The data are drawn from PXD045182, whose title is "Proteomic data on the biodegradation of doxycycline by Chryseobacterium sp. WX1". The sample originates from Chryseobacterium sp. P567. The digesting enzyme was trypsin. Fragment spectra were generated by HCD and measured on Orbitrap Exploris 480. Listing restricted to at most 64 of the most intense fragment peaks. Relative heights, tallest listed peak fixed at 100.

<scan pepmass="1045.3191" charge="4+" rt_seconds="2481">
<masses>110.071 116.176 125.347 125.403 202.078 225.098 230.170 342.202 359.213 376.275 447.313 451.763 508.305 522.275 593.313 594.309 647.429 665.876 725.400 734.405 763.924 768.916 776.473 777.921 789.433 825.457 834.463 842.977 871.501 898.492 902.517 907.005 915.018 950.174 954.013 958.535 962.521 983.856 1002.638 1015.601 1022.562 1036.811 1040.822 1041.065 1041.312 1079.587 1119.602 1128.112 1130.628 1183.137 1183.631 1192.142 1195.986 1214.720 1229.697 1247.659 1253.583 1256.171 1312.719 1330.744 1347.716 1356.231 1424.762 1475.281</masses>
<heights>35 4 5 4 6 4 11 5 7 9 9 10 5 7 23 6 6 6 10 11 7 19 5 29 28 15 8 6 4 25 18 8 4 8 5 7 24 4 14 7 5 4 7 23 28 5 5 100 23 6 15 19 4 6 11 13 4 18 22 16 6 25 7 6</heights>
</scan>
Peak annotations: y1 +K[+229.1629] 376.275 | y2 +A 447.313 | y4 +TV 647.429 | y5 +E 776.473 | y7 +LI 1002.638 | y9 +PD 1214.720 | y15++ 871.501 | y16++ +S 915.018 | y17++ +S 958.535 | y18++ +Q 1022.562 | y19++ +N 1079.587 | y20++ +P 1128.112 | y21++ +Q 1192.142 | y22++ +Q 1256.171 | y23++ +L 1312.719 | y24++ +S 1356.231 | y25++ +H 1424.762 | y25+++ 950.174 | y26++ +T 1475.281 | y26+++ 983.856 | y32+++ 1195.986 | b1 +[+229.1629]-E 359.213 | b2 +Y 522.275 | b3 +A 593.313 | b5 +PV 789.433 | b6 +I 902.517 | b7 +L 1015.601 | b8 +D 1130.628 | b9 +V 1229.697 | b10 +T 1330.744 | b11++ +H 734.405 | b12++ +S 777.921 | b13++ +L 834.463 | b14++ +Q 898.492 | b15++ +Q 962.521 | y20-NH3++ 1119.602 | y21-H2O++ 1183.137 | y21-NH3++ 1183.631 | b11-H2O++ 725.400 | b12-H2O++ 768.916 | b13-H2O++ 825.457 | b15-NH3++ 954.013 | parent-H2O++++ 1040.822 | parent-NH3++++ 1041.065 | internal HS 225.098 | internal ILD 342.202 | immonium H 110.071 | cleaved tag 230.170 | parent-NH3++++ 13C 1041.312
Assignment: [+229.1629]-EYAPVILDVTHSLQQPNQSSGVTGGRPDLIETVAK[+229.1629] (99%)
Modified residues: a TMT 6/10/11-plex tag on the N-terminus and a TMT 6/10/11-plex tag on K35; Formula: C178[13C]8H303N47[15N]2O59; Precursor error: +1.2 ppm; Bond coverage: 25 of 34; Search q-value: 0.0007; Protein: 3-deoxy-8-phosphooctulonate synthase (AOB46_11490, A0A0N0ZXP3); Position in protein: 186-220; Precursor neutral mass: 4177.247 Da